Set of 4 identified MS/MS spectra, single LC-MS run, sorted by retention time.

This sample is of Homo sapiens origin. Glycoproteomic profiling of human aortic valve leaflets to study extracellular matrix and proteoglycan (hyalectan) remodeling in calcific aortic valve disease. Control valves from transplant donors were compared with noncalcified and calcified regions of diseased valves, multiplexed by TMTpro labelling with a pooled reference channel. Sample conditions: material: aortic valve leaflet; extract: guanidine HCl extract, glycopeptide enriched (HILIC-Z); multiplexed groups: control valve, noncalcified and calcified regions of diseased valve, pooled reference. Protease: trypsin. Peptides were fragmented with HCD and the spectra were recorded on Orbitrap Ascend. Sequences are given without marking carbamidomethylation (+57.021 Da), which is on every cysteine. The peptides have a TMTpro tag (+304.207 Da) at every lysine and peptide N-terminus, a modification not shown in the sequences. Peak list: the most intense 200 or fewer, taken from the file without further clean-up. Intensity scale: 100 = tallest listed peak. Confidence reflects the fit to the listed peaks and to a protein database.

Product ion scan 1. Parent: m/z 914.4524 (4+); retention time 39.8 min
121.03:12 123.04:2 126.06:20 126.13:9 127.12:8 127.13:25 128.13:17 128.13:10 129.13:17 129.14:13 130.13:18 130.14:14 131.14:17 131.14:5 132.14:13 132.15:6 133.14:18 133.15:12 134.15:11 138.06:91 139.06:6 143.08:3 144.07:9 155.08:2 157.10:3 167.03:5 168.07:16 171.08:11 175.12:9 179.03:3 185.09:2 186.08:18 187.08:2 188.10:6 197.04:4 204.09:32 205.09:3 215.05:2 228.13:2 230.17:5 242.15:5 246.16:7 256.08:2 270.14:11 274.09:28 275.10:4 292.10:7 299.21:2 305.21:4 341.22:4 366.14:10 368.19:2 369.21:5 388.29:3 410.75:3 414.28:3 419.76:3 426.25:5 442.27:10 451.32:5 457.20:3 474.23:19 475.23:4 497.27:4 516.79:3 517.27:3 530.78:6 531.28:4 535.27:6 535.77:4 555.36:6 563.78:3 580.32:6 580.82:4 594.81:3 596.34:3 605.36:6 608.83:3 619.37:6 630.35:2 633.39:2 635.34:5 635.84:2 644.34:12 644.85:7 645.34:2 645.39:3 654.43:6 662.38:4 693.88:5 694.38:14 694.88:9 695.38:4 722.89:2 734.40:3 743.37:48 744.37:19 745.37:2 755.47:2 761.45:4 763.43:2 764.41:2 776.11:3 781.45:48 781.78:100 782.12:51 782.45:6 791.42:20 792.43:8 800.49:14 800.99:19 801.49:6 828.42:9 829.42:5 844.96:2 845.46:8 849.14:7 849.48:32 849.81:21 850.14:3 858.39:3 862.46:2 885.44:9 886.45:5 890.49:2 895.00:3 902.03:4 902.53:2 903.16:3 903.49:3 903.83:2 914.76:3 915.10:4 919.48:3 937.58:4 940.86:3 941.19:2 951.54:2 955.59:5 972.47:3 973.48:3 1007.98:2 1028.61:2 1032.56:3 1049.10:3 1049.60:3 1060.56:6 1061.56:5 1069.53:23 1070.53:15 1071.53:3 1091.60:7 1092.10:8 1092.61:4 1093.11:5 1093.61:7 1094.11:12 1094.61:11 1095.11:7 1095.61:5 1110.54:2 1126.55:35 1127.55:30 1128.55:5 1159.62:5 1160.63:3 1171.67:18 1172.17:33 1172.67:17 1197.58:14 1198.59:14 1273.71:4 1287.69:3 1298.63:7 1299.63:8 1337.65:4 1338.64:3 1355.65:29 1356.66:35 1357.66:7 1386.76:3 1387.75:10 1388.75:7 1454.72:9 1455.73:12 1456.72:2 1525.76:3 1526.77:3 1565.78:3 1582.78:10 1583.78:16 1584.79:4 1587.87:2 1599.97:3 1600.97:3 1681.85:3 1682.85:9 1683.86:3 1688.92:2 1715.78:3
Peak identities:
| m/z | ion |
|---|---|
| 175.12 | y1 |
| 246.16 | y2 |
| 188.10 | y3++ |
| 517.27 | y5 |
| 743.37 | y7 |
| 858.39 | y8 |
| 1387.75 | y10 |
| 694.38 | y10++ |
| 442.27 | b1 |
| 555.36 | b2 |
| 654.43 | b3 |
| 955.59 | b6 |
| 1599.97 | b9 |
| 800.49 | b9++ |
| 1049.10 | b14++ |
| 937.58 | b6-H2O |
| 138.06 | oxonium HexNAc fragment |
| 144.07 | oxonium HexNAc fragment |
| 168.07 | oxonium HexNAc-2H2O |
| 186.08 | oxonium HexNAc-H2O |
| 204.09 | oxonium HexNAc |
| 274.09 | oxonium NeuAc-H2O |
| 292.10 | oxonium NeuAc |
| 366.14 | oxonium HexHexNAc |
| 781.45 | Y0+++ |
| 849.14 | Y1+++ |
| 1171.67 | Y0++ |
| 645.39 | int. PKD |
| 305.21 | cleaved tag |
| 126.13 | tag reporter |
| 127.12 | tag reporter |
| 127.13 | tag reporter |
| 128.13 | tag reporter |
| 128.13 | tag reporter |
| 129.13 | tag reporter |
| 129.14 | tag reporter |
| 130.13 | tag reporter |
| 130.14 | tag reporter |
| 131.14 | tag reporter |
| 131.14 | tag reporter |
| 132.14 | tag reporter |
| 132.15 | tag reporter |
| 133.14 | tag reporter |
| 133.15 | tag reporter |
| 134.15 | tag reporter |
| 139.06 | oxonium HexNAc fragment isotope |
| 187.08 | oxonium HexNAc-H2O isotope |
| 205.09 | oxonium HexNAc isotope |
| 275.10 | oxonium NeuAc-H2O isotope |
| 694.88 | y10++ isotope |
| 695.38 | y10++ 2nd isotope |
| 744.37 | y7 isotope |
| 745.37 | y7 2nd isotope |
| 781.78 | Y0+++ isotope |
| 782.12 | Y0+++ 2nd isotope |
| 782.45 | Y0+++ 3rd isotope |
| 800.99 | b9++ isotope |
| 801.49 | b9++ 2nd isotope |
| 1049.60 | b14++ isotope |
| 1172.17 | Y0++ isotope |
| 1172.67 | Y0++ 2nd isotope |
| 1388.75 | y10 isotope |
| 1600.97 | b9 isotope |
Possible identities:
1) HLVTTVPKDPEAAEAR with O-linked sugar of composition HexNAc2Hex2NeuAc2 (+1312.455 Da); the site is not settled	0.90

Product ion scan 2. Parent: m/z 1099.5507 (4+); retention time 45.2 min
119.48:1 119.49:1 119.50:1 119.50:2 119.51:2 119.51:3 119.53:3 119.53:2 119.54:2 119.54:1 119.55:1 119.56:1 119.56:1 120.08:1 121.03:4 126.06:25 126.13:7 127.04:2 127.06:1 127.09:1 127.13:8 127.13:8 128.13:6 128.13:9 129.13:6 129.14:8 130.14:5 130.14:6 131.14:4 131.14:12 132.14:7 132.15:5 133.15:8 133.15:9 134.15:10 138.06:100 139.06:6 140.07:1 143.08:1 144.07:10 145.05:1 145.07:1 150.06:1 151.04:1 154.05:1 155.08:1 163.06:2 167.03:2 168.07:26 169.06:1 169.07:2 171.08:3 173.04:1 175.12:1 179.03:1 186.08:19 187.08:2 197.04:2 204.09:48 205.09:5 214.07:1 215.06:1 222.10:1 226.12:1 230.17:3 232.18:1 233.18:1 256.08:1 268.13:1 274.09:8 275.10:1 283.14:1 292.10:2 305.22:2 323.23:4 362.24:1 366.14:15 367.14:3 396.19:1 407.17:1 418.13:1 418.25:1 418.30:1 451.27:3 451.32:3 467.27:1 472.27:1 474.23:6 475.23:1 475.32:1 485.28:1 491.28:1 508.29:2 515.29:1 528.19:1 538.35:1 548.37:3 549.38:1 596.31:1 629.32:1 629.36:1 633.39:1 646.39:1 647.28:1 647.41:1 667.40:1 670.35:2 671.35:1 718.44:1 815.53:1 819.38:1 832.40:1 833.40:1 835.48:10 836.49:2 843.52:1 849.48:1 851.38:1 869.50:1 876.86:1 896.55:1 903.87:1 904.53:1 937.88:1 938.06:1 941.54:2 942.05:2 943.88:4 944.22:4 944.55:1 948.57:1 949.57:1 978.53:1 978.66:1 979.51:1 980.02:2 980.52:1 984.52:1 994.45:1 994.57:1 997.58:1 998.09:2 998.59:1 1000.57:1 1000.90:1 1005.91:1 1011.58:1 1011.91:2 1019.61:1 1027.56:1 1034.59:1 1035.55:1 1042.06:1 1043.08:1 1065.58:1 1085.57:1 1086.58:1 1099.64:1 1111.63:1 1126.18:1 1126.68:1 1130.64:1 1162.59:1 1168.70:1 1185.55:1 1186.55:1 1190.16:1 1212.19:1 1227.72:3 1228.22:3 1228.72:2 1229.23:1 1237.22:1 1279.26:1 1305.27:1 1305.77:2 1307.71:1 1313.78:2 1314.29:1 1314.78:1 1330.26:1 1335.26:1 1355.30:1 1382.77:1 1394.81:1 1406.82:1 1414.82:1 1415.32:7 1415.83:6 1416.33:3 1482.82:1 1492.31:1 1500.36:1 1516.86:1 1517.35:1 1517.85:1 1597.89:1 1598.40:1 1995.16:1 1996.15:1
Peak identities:
| m/z | ion |
|---|---|
| 451.32 | y1 |
| 538.35 | y2 |
| 835.48 | y5 |
| 948.57 | y6 |
| 138.06 | oxonium HexNAc fragment |
| 144.07 | oxonium HexNAc fragment |
| 168.07 | oxonium HexNAc-2H2O |
| 186.08 | oxonium HexNAc-H2O |
| 204.09 | oxonium HexNAc |
| 366.14 | oxonium HexHexNAc |
| 943.88 | Y1+++ |
| 1313.78 | Y0++ |
| 1415.32 | Y1++ |
| 1516.86 | Y2++ |
| 1597.89 | Y3++ |
| 305.22 | cleaved tag |
| 126.13 | tag reporter |
| 127.13 | tag reporter |
| 127.13 | tag reporter |
| 128.13 | tag reporter |
| 128.13 | tag reporter |
| 129.13 | tag reporter |
| 129.14 | tag reporter |
| 130.14 | tag reporter |
| 130.14 | tag reporter |
| 131.14 | tag reporter |
| 131.14 | tag reporter |
| 132.14 | tag reporter |
| 132.15 | tag reporter |
| 133.15 | tag reporter |
| 133.15 | tag reporter |
| 134.15 | tag reporter |
| 139.06 | oxonium HexNAc fragment isotope |
| 145.07 | oxonium HexNAc fragment isotope |
| 169.07 | oxonium HexNAc-2H2O isotope |
| 187.08 | oxonium HexNAc-H2O isotope |
| 205.09 | oxonium HexNAc isotope |
| 367.14 | oxonium HexHexNAc isotope |
| 836.49 | y5 isotope |
| 944.22 | Y1+++ isotope |
| 944.55 | Y1+++ 2nd isotope |
| 949.57 | y6 isotope |
| 1314.29 | Y0++ isotope |
| 1314.78 | Y0++ 2nd isotope |
| 1415.83 | Y1++ isotope |
| 1416.33 | Y1++ 2nd isotope |
| 1517.35 | Y2++ isotope |
| 1517.85 | Y2++ 2nd isotope |
| 1598.40 | Y3++ isotope |
Possible identities:
1) TQLAKNETLALPAESK plus an N-glycan near 1769 Da; its composition is open	0.90

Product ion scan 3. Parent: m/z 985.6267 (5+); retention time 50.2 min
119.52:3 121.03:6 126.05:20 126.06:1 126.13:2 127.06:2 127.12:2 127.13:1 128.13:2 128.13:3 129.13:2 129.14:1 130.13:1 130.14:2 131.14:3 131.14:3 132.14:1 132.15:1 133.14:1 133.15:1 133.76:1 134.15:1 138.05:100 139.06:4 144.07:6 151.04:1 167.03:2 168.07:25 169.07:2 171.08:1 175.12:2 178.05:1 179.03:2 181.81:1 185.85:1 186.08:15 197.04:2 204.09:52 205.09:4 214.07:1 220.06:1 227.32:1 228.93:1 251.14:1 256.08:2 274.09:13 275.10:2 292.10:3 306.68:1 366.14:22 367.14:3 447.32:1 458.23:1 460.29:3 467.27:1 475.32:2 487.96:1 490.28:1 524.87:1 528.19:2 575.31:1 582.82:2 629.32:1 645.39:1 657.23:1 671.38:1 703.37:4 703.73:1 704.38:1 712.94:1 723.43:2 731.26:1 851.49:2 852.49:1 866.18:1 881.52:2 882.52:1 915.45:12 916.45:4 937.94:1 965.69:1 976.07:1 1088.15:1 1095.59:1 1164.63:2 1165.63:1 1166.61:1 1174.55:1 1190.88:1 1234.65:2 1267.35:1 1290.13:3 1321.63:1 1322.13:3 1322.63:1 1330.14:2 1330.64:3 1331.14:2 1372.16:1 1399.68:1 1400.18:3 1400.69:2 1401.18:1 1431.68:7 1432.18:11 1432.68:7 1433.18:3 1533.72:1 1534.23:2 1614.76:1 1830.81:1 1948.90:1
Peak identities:
| m/z | ion |
|---|---|
| 175.12 | y1 |
| 460.29 | y4 |
| 575.31 | y5 |
| 703.37 | y6 |
| 915.45 | y8 |
| 458.23 | y8++ |
| 475.32 | b2 |
| 723.43 | b4 |
| 851.49 | b5 |
| 1164.63 | b8 |
| 138.05 | oxonium HexNAc fragment |
| 144.07 | oxonium HexNAc fragment |
| 168.07 | oxonium HexNAc-2H2O |
| 186.08 | oxonium HexNAc-H2O |
| 204.09 | oxonium HexNAc |
| 366.14 | oxonium HexHexNAc |
| 528.19 | oxonium Hex2HexNAc |
| 1330.14 | Y0++ |
| 1431.68 | Y1++ |
| 126.13 | tag reporter |
| 127.12 | tag reporter |
| 127.13 | tag reporter |
| 128.13 | tag reporter |
| 128.13 | tag reporter |
| 129.13 | tag reporter |
| 129.14 | tag reporter |
| 130.13 | tag reporter |
| 130.14 | tag reporter |
| 131.14 | tag reporter |
| 131.14 | tag reporter |
| 132.14 | tag reporter |
| 132.15 | tag reporter |
| 133.14 | tag reporter |
| 133.15 | tag reporter |
| 134.15 | tag reporter |
| 139.06 | oxonium HexNAc fragment isotope |
| 169.07 | oxonium HexNAc-2H2O isotope |
| 205.09 | oxonium HexNAc isotope |
| 367.14 | oxonium HexHexNAc isotope |
| 704.38 | y6 isotope |
| 852.49 | b5 isotope |
| 916.45 | y8 isotope |
| 1165.63 | b8 isotope |
| 1330.64 | Y0++ isotope |
| 1331.14 | Y0++ 2nd isotope |
| 1432.18 | Y1++ isotope |
| 1432.68 | Y1++ 2nd isotope |
| 1433.18 | Y1++ 3rd isotope |
Possible identities:
1) GLTFQQNASSM(ox)CVPDQDTAIR with an N-glycan of about 2264 Da, composition not settled, taking the precursor as the M+1 isotope peak	0.90

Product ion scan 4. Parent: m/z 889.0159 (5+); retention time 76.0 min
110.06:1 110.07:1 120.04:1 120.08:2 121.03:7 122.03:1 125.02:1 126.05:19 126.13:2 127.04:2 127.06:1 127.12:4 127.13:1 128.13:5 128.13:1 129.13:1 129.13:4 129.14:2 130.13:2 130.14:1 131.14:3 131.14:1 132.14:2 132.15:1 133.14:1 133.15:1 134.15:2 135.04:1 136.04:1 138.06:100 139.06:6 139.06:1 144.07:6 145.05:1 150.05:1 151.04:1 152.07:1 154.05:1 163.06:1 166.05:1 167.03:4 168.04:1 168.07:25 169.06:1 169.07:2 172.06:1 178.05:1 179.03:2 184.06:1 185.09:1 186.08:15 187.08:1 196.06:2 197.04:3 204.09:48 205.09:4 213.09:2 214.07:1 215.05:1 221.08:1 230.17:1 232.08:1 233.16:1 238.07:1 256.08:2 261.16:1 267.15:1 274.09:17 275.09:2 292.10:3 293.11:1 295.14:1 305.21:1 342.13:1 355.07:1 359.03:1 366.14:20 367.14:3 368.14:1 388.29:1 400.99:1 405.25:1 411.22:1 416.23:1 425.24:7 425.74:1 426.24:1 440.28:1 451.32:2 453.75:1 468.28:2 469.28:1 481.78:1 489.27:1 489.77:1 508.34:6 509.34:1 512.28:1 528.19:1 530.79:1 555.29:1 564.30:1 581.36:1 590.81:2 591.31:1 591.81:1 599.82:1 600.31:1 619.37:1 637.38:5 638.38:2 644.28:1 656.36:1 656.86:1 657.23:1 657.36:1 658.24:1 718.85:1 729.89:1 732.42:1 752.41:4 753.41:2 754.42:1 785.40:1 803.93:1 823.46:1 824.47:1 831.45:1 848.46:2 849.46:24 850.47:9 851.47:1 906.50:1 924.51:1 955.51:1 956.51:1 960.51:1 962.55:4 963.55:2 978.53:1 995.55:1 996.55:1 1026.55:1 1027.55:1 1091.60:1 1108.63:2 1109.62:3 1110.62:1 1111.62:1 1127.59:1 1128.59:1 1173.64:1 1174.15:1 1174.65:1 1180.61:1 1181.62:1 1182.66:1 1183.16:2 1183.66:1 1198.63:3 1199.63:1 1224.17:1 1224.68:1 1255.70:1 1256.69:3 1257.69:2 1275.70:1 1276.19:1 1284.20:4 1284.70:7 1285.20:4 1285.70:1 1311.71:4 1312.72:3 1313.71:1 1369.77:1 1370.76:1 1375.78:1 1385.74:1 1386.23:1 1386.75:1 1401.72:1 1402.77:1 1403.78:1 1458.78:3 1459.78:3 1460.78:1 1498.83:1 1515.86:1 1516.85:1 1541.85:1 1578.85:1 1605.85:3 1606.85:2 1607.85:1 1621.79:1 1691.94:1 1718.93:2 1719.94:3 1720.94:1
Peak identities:
| m/z | ion |
|---|---|
| 451.32 | y1 |
| 508.34 | y2 |
| 637.38 | y3 |
| 849.46 | y5 |
| 425.24 | y5++ |
| 962.55 | y6 |
| 1109.62 | y7 |
| 1256.69 | y8 |
| 468.28 | b1 |
| 581.36 | b2 |
| 823.46 | b5 |
| 995.55 | b7 |
| 1108.63 | b8 |
| 619.37 | y3-H2O |
| 978.53 | b7-NH3 |
| 138.06 | oxonium HexNAc fragment |
| 144.07 | oxonium HexNAc fragment |
| 168.07 | oxonium HexNAc-2H2O |
| 186.08 | oxonium HexNAc-H2O |
| 204.09 | oxonium HexNAc |
| 274.09 | oxonium NeuAc-H2O |
| 292.10 | oxonium NeuAc |
| 366.14 | oxonium HexHexNAc |
| 528.19 | oxonium Hex2HexNAc |
| 1182.66 | Y0++ |
| 1284.20 | Y1++ |
| 185.09 | int. PD-CO |
| 213.09 | int. PD |
| 233.16 | int. IF-CO |
| 261.16 | int. IF |
| 267.15 | int. FF-CO |
| 295.14 | int. FF |
| 342.13 | int. PDE |
| 120.08 | F immonium |
| 305.21 | cleaved tag |
| 126.13 | tag reporter |
| 127.12 | tag reporter |
| 127.13 | tag reporter |
| 128.13 | tag reporter |
| 128.13 | tag reporter |
| 129.13 | tag reporter |
| 129.13 | tag reporter |
| 129.14 | tag reporter |
| 130.13 | tag reporter |
| 130.14 | tag reporter |
| 131.14 | tag reporter |
| 131.14 | tag reporter |
| 132.14 | tag reporter |
| 132.15 | tag reporter |
| 133.14 | tag reporter |
| 133.15 | tag reporter |
| 134.15 | tag reporter |
| 139.06 | oxonium HexNAc fragment isotope |
| 169.07 | oxonium HexNAc-2H2O isotope |
| 187.08 | oxonium HexNAc-H2O isotope |
| 205.09 | oxonium HexNAc isotope |
| 275.09 | oxonium NeuAc-H2O isotope |
| 293.11 | oxonium NeuAc isotope |
| 367.14 | oxonium HexHexNAc isotope |
| 368.14 | oxonium HexHexNAc 2nd isotope |
| 425.74 | y5++ isotope |
| 426.24 | y5++ 2nd isotope |
| 469.28 | b1 isotope |
| 509.34 | y2 isotope |
| 638.38 | y3 isotope |
| 824.47 | b5 isotope |
| 850.47 | y5 isotope |
| 851.47 | y5 2nd isotope |
| 963.55 | y6 isotope |
| 996.55 | b7 isotope |
| 1110.62 | y7 isotope |
| 1111.62 | y7 2nd isotope |
| 1183.16 | Y0++ isotope |
| 1183.66 | Y0++ 2nd isotope |
| 1257.69 | y8 isotope |
| 1284.70 | Y1++ isotope |
| 1285.20 | Y1++ 2nd isotope |
| 1285.70 | Y1++ 3rd isotope |
Possible identities:
1) YLGN(HexNAc4Hex6NeuAc1)ATAIFFLPDEGK picked at isotope +1	0.90
Theoretical neutral mass: 4439.0321 Da; Bonds covered: 11 of 15